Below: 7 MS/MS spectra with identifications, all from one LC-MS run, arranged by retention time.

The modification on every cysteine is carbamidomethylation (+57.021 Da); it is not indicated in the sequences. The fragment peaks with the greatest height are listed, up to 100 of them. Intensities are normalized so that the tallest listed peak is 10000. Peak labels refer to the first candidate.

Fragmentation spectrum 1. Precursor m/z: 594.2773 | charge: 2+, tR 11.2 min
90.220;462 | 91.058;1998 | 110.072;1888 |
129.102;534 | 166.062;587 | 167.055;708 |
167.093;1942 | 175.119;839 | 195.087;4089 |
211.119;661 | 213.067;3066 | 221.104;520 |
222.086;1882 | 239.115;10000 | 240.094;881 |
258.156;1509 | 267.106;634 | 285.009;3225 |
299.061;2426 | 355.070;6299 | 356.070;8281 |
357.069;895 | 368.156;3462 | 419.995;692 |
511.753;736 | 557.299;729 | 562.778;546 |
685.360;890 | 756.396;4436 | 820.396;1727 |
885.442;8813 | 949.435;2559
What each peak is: y1 +R 175.119 | y7 820.396 | y8 +E 949.435 | b2 +TH 239.115 | b3 +E 368.156 | y2-CH4SO 258.156 | y5-CH4SO 557.299 | y6-CH4SO 685.360 | y7-CH4SO 756.396 | y8-CH4SO 885.442 | b2-H2O 221.104 | a2 211.119 | Imm-H 110.072
Possible peptides:
  THEAQVAEM[Oxidation]R	probable, 90%
Modifications: oxidation on M9
Molecular formula: C47H78N16O18S
Intensity explained: 49%
Measured neutral mass: 1186.540 Da

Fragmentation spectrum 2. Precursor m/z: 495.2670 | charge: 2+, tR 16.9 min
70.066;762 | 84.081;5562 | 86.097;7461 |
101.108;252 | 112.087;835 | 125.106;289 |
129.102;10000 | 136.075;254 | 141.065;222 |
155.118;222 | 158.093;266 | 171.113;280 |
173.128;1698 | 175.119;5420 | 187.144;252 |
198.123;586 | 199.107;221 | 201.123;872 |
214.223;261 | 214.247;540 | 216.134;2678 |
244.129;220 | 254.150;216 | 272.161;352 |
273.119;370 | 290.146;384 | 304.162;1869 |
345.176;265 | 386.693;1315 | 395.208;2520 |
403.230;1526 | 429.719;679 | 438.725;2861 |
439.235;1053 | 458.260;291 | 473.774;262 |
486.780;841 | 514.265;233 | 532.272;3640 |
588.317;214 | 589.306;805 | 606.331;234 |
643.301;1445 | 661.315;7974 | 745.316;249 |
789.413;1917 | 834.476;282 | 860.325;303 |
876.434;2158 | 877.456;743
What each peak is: y1 +R 175.119 | y2 +D 290.146 | y3 +I 403.230 | y4 +E 532.272 | y5 +E 661.315 | y6 +K 789.413 | y6^2 395.208 | y7 +S 876.434 | y7^2 438.725 | b2 +LS 201.123 | b4 +KE 458.260 | y1-NH3 158.093 | y2-NH3 273.119 | y4-H2O 514.265 | y5-H2O 643.301 | y6-NH3^2 386.693 | y7-H2O^2 429.719 | a2 173.128 | int(SK-H2O) 198.123 | int(SK) 216.134 | int(SKE) 345.176 | Imm-K-NH3 84.081 | Imm-L/I 86.097 | Imm-K 101.108 | Imm-R-NH3 112.087
Possible peptides:
  LSKEEIDR	secure, 99%
Modifications: none
Molecular formula: C41H72N12O16
Intensity explained: 72%
Measured neutral mass: 988.519 Da

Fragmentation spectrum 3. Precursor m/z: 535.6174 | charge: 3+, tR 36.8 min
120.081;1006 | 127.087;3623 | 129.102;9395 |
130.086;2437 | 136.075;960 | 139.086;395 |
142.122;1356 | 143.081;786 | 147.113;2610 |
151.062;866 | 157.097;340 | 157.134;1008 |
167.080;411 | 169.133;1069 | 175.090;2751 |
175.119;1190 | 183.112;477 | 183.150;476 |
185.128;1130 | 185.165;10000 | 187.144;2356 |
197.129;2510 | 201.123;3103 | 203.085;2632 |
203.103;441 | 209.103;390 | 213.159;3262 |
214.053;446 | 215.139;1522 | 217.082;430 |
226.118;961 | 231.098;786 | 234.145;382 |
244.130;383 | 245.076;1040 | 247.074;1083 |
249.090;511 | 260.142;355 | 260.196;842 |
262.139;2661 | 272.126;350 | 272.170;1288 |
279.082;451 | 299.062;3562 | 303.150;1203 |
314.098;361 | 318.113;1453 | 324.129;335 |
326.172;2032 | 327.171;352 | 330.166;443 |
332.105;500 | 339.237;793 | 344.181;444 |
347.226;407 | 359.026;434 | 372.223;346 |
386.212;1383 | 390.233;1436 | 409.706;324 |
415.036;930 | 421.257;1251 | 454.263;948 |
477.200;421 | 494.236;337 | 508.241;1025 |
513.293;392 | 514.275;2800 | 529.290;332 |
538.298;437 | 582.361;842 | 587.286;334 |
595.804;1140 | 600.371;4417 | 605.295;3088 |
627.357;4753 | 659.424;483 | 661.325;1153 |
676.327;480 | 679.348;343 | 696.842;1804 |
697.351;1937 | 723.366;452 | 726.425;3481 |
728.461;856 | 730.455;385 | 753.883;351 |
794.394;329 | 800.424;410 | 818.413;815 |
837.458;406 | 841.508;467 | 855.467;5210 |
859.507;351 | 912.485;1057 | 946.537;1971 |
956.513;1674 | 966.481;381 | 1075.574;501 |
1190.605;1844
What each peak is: y1 +K 147.113 | y2 +D 262.139 | y3 +K 390.233 | y5 +PI 600.371 | y6 +K 728.461 | y7 +M 859.507 | y8 +S 946.537 | y9 +E 1075.574 | y9^2 538.298 | y10 +D 1190.605 | y10^2 595.804 | y11^2 +M 661.325 | y12^2 +A 696.842 | b2 +VL 213.159 | y1-H2O 129.102 | y1-NH3 130.086 | y2-H2O 244.130 | y3-H2O 372.223 | y5-H2O 582.361 | y7-H2O^2 421.257 | y9-H2O^2 529.290 | y10-NH3^2 587.286 | b9-H2O^2 494.236 | a2 185.165 | int(DES-H2O) 314.098 | int(AMD) 318.113 | int(DES) 332.105 | int(KPI) 339.237 | int(PIKD) 454.263
Possible peptides:
  VLAMDESMKPIKDK	secure, 99%
Modifications: none
Molecular formula: C69H121N17O22S2
Intensity explained: 40%
Protein match: Complement component C3 (DPMN_128616, A0A9D4H4B5)
Measured neutral mass: 1603.830 Da

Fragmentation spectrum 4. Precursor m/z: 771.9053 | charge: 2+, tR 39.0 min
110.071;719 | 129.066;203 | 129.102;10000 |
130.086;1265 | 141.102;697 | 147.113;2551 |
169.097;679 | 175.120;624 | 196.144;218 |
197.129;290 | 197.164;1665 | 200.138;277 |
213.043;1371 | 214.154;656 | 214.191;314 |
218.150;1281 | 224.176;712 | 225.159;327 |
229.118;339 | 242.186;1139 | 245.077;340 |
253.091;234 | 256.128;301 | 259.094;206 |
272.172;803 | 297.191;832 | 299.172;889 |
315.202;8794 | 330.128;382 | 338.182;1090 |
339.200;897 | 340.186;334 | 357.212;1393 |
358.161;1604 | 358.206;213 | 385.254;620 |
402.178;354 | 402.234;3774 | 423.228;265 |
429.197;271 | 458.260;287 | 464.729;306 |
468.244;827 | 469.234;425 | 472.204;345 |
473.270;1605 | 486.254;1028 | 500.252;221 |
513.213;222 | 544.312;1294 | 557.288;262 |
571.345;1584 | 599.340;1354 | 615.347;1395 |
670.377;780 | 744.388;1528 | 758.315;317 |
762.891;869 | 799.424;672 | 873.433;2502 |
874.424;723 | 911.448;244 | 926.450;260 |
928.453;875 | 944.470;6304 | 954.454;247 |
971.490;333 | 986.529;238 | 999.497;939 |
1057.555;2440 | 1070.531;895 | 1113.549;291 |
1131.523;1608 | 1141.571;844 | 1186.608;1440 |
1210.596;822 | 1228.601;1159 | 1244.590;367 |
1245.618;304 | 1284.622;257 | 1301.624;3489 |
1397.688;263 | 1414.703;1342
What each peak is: y1 +K 147.113 | y2 +A 218.150 | y3 +P 315.202 | y4 +S 402.234 | y5 +A 473.270 | y6 +A 544.312 | y7 +A 615.347 | y8 +E 744.388 | y9 +E 873.433 | y10 +A 944.470 | y11 +I 1057.555 | y12 +E 1186.608 | y13 +D 1301.624 | y14 +L 1414.703 | b2 +KL 242.186 | b3 +D 357.212 | b4 +E 486.254 | b5 +I 599.340 | b6 +A 670.377 | b7 +E 799.424 | b8 +E 928.453 | b8^2 464.729 | b9 +A 999.497 | b9^2 500.252 | b10 +A 1070.531 | b11 +A 1141.571 | b12 +S 1228.601 | y1-H2O 129.102 | y1-NH3 130.086 | y2-H2O 200.138 | y3-H2O 297.191 | y7-H2O^2 299.172 | y10-H2O 926.450 | y14-NH3 1397.688 | b2-H2O 224.176 | b2-NH3 225.159 | b3-H2O 339.200 | b3-NH3 340.186 | b4-H2O 468.244 | b4-NH3 469.234 | b12-H2O 1210.596 | a2 214.191 | a4 458.260 | a5 571.345 | prec-H2O^2 762.891 | int(PA-CO) 141.102 | int(PA) 169.097 | int(LD) 229.118 | int(DE) 245.077 | int(ASP) 256.128 | int(EE) 259.094 | int(AEE) 330.128 | int(LDE) 358.161 | int(DEIA) 429.197
Possible peptides:
  KLDEIAEEAAASPAK	secure, 99%
Modifications: none
Molecular formula: C66H111N17O25
Intensity explained: 84%
Protein match: Uncharacterized protein (DPMN_130614, A0A9D4HBB2)
Measured neutral mass: 1541.796 Da

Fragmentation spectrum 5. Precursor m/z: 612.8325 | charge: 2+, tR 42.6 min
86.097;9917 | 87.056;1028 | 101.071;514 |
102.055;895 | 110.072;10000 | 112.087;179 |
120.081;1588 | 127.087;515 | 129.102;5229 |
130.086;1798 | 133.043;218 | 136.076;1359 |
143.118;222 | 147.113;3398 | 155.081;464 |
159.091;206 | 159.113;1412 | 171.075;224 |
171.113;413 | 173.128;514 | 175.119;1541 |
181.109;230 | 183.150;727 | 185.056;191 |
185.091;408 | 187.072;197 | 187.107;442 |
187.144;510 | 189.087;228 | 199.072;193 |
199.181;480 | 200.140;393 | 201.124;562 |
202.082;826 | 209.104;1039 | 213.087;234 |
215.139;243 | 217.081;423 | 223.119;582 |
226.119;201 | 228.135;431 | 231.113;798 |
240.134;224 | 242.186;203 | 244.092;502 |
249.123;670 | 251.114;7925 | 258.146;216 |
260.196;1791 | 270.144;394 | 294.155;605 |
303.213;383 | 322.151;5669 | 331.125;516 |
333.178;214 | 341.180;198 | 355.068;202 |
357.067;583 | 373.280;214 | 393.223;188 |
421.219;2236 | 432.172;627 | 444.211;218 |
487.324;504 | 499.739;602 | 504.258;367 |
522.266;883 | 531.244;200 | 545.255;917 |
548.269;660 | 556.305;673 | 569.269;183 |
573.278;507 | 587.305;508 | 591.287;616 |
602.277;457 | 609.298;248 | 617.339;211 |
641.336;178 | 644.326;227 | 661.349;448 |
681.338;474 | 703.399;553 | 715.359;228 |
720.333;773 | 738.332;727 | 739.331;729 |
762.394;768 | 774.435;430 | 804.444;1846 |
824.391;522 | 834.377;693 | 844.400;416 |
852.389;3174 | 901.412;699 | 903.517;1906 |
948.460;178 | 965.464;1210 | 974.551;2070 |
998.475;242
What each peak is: y1 +K 147.113 | y2 +I 260.196 | y3 +I 373.280 | y4 +N 487.324 | y6 +SE 703.399 | y7 +T 804.444 | y8 +V 903.517 | y9 +A 974.551 | y10^2 +H 556.305 | b2 +[Acetyl]-AH 251.114 | b3 +A 322.151 | b4 +V 421.219 | b5 +T 522.266 | b6 +S 609.298 | b8 +EN 852.389 | b9 +I 965.464 | y1-H2O 129.102 | y1-NH3 130.086 | y2-H2O 242.186 | b5-H2O 504.258 | b6-H2O 591.287 | b7-H2O 720.333 | b8-H2O 834.377 | a2 223.119 | a3 294.155 | a4 393.223 | a8 824.391 | int(AV-CO) 143.118 | int(TS-H2O) 171.075 | int(AV) 171.113 | int(VT-CO) 173.128 | int(HA-CO) 181.109 | int(TS) 189.087 | int(SE-H2O) 199.072 | int(NI-CO) 200.140 | int(VT) 201.124 | int(HA) 209.104 | int(SE) 217.081 | int(NI) 228.135 | int(EN) 244.092 | int(SEN) 331.125 | int(TSEN) 432.172 | int(SENI) 444.211 | Imm-L/I 86.097 | Imm-N 87.056 | Imm-E 102.055 | Imm-H 110.072
Possible peptides:
  [Acetyl]-AHAVTSENIIK	secure, 99%
Modifications: acetylation on the N-terminus
Molecular formula: C53H89N15O18
Intensity explained: 74%
Protein match: PH domain-containing protein (DPMN_168216, A0A9D4F268)
Measured neutral mass: 1223.650 Da

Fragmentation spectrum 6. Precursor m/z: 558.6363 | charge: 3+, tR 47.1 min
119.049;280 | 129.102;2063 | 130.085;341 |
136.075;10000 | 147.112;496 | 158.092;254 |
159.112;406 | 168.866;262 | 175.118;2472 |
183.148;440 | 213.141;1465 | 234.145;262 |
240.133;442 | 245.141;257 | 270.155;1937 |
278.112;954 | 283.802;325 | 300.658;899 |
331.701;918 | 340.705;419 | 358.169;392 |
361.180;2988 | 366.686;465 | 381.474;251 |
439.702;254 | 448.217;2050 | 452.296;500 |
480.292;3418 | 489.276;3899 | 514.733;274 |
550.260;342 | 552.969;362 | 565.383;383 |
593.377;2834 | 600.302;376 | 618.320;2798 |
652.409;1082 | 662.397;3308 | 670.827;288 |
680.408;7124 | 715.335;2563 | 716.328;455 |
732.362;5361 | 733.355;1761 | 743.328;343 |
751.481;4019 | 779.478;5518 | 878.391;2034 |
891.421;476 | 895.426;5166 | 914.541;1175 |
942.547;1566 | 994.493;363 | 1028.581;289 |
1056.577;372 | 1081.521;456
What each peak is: y1 +R 175.118 | y3 +GE 361.180 | y4 +K 489.276 | y4^2 245.141 | y5 +E 618.320 | y6 +N 732.362 | y6^2 366.686 | y7 +Y 895.426 | y7^2 448.217 | y8 +V 994.493 | y9 +S 1081.521 | b2 +[Acetyl]-AR 270.155 | b4 +PL 480.292 | b5 +L 593.377 | b6 +S 680.408 | b6^2 340.705 | b7 +V 779.478 | b8 +Y 942.547 | b9 +N 1056.577 | y1-NH3 158.092 | y5-H2O 600.302 | y5-H2O^2 300.658 | y6-NH3 715.335 | y6-NH3^2 358.169 | y7-NH3 878.391 | y7-NH3^2 439.702 | b6-H2O 662.397 | b6-H2O^2 331.701 | a4 452.296 | a5 565.383 | a6 652.409 | a7 751.481 | a8 914.541 | a9 1028.581 | int(YN) 278.112 | Imm-Y 136.075
Possible peptides:
  [Acetyl]-ARPLLSVYNEKGER	secure, 99%
Modifications: acetylation on the N-terminus
Molecular formula: C73H120N22O23
Intensity explained: 87%
Protein match: Large ribosomal subunit protein uL4 C-terminal domain-containing protein (DPMN_106586, A0A9D4QJX5)
Measured neutral mass: 1672.887 Da

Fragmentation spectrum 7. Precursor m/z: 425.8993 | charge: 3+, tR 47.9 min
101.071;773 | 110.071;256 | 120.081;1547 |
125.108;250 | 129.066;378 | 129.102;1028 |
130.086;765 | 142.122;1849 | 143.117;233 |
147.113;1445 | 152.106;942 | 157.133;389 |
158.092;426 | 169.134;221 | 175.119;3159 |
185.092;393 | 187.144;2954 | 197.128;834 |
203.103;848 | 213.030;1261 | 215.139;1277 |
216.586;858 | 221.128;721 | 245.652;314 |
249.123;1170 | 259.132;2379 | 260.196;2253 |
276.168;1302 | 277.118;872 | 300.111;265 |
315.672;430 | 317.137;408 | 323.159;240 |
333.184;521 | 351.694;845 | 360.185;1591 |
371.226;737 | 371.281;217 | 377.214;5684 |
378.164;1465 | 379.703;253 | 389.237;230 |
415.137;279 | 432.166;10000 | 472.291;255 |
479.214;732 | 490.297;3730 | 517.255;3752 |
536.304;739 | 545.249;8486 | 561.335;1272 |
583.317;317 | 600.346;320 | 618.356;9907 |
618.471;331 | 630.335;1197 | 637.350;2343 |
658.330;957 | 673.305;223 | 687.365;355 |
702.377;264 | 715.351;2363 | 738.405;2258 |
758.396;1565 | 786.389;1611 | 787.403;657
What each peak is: y1 +R 175.119 | y2 +T 276.168 | y3 +T 377.214 | y4 +L 490.297 | y4^2 245.652 | y5 +A 561.335 | y6 +G 618.356 | b2 +CR 317.137 | b3 +D 432.166 | b3^2 216.586 | b4 +I 545.249 | b5 +I 658.330 | b6 +G 715.351 | b7 +A 786.389 | y1-NH3 158.092 | y3-NH3 360.185 | y4-H2O 472.291 | y6-H2O 600.346 | b2-NH3 300.111 | b3-NH3 415.137 | a4 517.255 | a5 630.335 | a7 758.396 | int(GA-CO) 101.071 | int(GA) 129.066 | int(TT-H2O) 185.092 | int(LT-CO) 187.144 | int(LT-H2O) 197.128 | int(TT) 203.103 | int(LT) 215.139
Possible peptides:
  CRDIIGALTTR	secure, 99%
Modifications: only the fixed ones
Molecular formula: C52H94N18O17S
Intensity explained: 69%
Protein match: Uncharacterized protein (DPMN_037633, A0A9D4MFQ2)
Measured neutral mass: 1274.676 Da

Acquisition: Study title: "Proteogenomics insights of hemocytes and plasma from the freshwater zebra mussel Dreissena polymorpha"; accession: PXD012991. The sample was sourced from Dreissena polymorpha. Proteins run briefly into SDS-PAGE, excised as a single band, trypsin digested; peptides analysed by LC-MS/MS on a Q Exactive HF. The protease used was trypsin.